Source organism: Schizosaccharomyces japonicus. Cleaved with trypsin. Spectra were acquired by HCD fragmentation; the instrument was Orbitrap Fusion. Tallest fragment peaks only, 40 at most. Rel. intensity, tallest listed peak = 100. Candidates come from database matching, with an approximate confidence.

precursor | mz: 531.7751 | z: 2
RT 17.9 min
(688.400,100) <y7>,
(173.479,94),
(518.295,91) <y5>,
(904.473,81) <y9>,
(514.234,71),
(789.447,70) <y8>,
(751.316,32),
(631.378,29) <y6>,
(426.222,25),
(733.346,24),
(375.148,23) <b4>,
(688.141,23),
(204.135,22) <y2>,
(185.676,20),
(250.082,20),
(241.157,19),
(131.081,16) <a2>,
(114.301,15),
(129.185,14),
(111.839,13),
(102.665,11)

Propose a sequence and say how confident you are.
ASDTGITNVGK
Chance of being right: 0.99
Next best: none in contention